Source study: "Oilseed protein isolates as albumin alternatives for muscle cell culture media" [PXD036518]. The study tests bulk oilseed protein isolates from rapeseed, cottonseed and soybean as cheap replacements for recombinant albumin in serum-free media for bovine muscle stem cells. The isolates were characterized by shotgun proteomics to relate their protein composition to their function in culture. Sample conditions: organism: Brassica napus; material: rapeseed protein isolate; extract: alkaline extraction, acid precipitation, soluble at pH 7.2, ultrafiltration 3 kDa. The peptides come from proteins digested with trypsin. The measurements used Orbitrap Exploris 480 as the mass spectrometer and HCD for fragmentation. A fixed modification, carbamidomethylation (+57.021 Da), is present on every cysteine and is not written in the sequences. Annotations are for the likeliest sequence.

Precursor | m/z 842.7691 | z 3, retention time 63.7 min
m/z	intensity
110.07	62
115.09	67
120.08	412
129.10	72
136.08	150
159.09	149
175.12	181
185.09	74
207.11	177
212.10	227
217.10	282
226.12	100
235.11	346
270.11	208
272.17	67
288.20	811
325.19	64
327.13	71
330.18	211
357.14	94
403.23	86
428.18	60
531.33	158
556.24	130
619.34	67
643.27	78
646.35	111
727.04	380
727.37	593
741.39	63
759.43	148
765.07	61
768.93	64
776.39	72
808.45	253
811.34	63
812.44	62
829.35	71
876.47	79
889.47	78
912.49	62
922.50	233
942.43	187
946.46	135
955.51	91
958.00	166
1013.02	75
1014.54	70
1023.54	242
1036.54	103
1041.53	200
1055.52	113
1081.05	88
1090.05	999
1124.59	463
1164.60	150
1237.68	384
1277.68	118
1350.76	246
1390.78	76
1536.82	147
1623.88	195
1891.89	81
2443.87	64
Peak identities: 175.12 is y1; 288.20 is y2; 403.23 is y3; 531.33 is y4; 646.35 is y5; 759.43 is y6; 922.50 is y7; 1023.54 is y8; 1124.59 is y9; 1237.68 is y10; 619.34 is y10 2+; 1350.76 is y11; 768.93 is y12 2+; 1623.88 is y13; 812.44 is y13 2+; 876.47 is y14 2+; 955.51 is y16 2+; 1013.02 is y17 2+; 1041.53 is y18 2+; 1090.05 is y19 2+; 727.04 is y19 3+; 235.11 is b2; 1081.05 is y19-H2O 2+; 217.10 is b2-H2O; 330.18 is b3-H2O; 207.11 is a2; 270.11 is int PGD; 357.14 is int PGDS; 428.18 is int PGDSA; 556.24 is int PGDSAQ; 120.08 is imm F; 136.08 is imm Y; 159.09 is imm W; 727.37 is y19 3+ M+1
Possible peptides:
1. FSLPGDSAQSWLLTTYLDKDIR (0.70)
2. FSLPGDSAQSWLLTTYLDKDLR (0.30)
Mass alone cannot separate the I and L versions.
Observed mass: 2525.285 Da